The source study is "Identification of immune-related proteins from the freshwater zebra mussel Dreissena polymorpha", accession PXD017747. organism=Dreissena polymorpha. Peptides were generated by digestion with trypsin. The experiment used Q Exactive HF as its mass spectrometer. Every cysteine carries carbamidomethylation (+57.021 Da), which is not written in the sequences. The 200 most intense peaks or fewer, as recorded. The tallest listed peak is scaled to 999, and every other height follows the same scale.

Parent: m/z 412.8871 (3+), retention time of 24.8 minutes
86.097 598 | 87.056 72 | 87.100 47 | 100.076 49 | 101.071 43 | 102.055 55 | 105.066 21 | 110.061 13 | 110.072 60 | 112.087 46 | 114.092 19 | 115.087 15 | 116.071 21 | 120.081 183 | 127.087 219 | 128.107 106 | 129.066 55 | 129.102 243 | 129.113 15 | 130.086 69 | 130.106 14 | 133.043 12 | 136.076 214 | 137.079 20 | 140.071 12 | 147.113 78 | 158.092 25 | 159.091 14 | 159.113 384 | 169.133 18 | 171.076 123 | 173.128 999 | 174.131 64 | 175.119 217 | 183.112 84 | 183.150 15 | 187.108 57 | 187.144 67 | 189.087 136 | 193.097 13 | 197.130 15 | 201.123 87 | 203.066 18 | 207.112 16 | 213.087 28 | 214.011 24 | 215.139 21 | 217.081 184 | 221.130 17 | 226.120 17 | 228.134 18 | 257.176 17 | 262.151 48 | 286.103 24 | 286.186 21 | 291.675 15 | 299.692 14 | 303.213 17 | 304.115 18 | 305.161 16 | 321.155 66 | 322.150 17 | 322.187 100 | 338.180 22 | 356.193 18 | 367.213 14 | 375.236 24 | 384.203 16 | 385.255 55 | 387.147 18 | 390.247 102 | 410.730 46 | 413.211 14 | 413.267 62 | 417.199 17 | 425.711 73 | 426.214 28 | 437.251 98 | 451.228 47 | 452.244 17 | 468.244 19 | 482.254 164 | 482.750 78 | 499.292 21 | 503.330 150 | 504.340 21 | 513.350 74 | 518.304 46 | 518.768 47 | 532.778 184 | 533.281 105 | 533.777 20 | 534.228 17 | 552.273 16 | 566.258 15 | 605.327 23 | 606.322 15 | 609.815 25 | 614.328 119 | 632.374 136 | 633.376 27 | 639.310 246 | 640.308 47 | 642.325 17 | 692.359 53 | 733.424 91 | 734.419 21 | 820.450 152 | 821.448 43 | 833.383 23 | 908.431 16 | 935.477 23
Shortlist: {"SITDSTELSRK": "99%"}
Error: +3.0 ppm
Bonds covered: 9 of 10
Source protein: Dyp-type peroxidase C-terminal domain-containing protein (DPMN_065845, A0A9D4BSD4)
Protein's organism: Dreissena polymorpha
Peak annotations:
* 86.097 = Imm-L/I
* 87.100 = Imm-L/I isotope
* 102.055 = Imm-E
* 112.087 = Imm-R-NH3
* 129.102 = y(1)-H2O+
* 129.113 = Imm-R
* 130.086 = y(1)-NH3+
* 130.106 = y(1)-H2O+ isotope
* 147.113 = y(1)+
* 173.128 = a(2)+
* 174.131 = a(2)+ isotope
* 183.112 = b(2)-H2O+
* 201.123 = b(2)+
* 286.103 = internal TDS-H2O
* 286.186 = y(2)-NH3+
* 303.213 = y(2)+
* 304.115 = internal TDS
* 367.213 = y(6)++
* 390.247 = y(3)+
* 410.730 = y(7)++
* 417.199 = b(4)+
* 468.244 = y(8)++
* 503.330 = y(4)+
* 518.768 = y(9)++
* 632.374 = y(5)+
* 633.376 = y(5)+ isotope
* 733.424 = y(6)+
* 820.450 = y(7)+
* 821.448 = y(7)+ isotope
* 935.477 = y(8)+